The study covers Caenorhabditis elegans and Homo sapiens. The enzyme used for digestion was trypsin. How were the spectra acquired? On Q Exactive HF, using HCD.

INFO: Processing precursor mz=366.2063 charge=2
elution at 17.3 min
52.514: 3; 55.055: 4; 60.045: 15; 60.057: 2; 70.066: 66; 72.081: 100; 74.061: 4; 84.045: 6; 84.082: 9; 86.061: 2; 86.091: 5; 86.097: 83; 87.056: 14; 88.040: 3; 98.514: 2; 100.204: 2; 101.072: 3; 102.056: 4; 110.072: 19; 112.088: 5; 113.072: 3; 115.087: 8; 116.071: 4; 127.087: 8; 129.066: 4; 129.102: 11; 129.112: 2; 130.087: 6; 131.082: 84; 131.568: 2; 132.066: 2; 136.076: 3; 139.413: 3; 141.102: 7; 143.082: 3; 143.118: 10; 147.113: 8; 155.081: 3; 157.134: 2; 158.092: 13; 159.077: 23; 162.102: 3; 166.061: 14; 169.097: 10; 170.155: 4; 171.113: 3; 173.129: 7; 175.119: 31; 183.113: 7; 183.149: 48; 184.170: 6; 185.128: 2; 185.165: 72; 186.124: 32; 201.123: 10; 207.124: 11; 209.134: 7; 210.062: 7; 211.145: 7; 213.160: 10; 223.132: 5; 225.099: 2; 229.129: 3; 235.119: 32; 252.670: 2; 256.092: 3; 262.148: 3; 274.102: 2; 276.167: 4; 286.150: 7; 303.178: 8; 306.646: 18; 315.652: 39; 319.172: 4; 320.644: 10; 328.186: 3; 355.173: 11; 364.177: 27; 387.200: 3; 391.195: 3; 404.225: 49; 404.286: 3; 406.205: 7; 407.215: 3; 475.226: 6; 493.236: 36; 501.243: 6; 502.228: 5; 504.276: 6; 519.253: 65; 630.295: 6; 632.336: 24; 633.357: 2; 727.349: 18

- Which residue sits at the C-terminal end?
  Arginine [R].

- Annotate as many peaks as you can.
  y1 at 175.119; y3 at 303.178; y4 at 404.225; y5 at 519.253; y6 at 632.336; b2 at 213.160; b3 at 328.186; y1-NH3 at 158.092; y2-NH3 at 229.129; y3-NH3 at 286.150; y4-NH3 at 387.200; y5-H2O at 501.243; y5-NH3 at 502.228; a2 at 185.165; internal-DTG-H2O at 256.092; internal-DTG at 274.102; V immonium at 72.081; T immonium at 74.061; L/I immonium at 86.097; D immonium at 88.040; R-NH3 immonium at 112.088; R immonium at 129.112

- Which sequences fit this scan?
  VLDTGAR
Match confidence: 0.98
Probably co-isolated: SAPIPHSSSGR (3+, m/z 365.86): b2 at 159.077; y3 at 319.172; y4 at 406.205; y5 at 493.236; y6 at 630.295; y7 at 727.349